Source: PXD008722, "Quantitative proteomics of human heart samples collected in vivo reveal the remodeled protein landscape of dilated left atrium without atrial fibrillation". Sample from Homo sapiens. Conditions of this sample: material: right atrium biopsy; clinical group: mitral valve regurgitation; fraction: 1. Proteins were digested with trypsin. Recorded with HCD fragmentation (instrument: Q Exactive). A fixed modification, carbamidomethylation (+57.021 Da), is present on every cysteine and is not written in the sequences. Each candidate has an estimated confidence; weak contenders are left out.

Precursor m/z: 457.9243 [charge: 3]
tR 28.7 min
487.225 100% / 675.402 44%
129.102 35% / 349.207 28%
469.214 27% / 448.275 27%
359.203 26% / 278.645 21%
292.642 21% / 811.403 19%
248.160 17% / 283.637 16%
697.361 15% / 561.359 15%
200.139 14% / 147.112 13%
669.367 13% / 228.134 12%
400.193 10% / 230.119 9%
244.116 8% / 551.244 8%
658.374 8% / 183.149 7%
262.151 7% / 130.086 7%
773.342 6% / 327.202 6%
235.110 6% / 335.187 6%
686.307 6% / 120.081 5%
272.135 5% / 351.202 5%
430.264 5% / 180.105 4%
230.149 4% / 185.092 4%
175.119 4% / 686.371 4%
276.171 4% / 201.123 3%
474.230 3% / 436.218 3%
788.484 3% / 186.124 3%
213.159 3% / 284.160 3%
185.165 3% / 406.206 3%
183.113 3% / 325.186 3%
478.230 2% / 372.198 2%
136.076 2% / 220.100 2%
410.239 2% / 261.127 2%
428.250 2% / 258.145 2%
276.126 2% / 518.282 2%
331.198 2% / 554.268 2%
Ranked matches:
- DRQSPINIVTTK: 99%
Theoretical neutral mass: 1370.7518 Da
Error: -0.5 ppm
Share of listed intensity explained: 77%
From protein: Carbonic anhydrase 4 (CA4, P22748)
Residues: 49-60
Organism: Homo sapiens
Order not fixed by the main ion series: D1-R2
Labelled peaks: 147.112 [y1]; 248.160 [y2]; 349.207 [y3]; 448.275 [y4]; 561.359 [y5]; 675.402 [y6]; 788.484 [y7]; 272.135 [b2]; 400.193 [b3]; 487.225 [b4]; 244.116 [b4++]; 292.642 [b5++]; 697.361 [b6]; 811.403 [b7]; 406.206 [b7++]; 129.102 [y1-H2O]; 130.086 [y1-NH3]; 230.149 [y2-H2O]; 331.198 [y3-H2O]; 430.264 [y4-H2O]; 658.374 [y6-NH3]; 469.214 [b4-H2O]; 235.110 [b4-H2O++]; 283.637 [b5-H2O++]; 372.198 [a3]; 669.367 [a6]; 183.113 [internal VT-H2O]; 185.092 [internal SP]; 185.165 [internal IV-CO]; 200.139 [internal IN-CO]; 201.123 [internal VT]; 213.159 [internal IV]; 228.134 [internal IN]; 325.186 [internal PIN]; 327.202 [internal NIV]; 428.250 [internal NIVT]
Probable second peptide in the scan: SGKYDLDFKSPDDPSR/4 at m/z 457.47, with 175.119 [y1]; 262.151 [y2]; 359.203 [y3]; 436.218 [b4]; 474.230 [y4]; 551.244 [b5]; 686.307 [y6]; 773.342 [y7]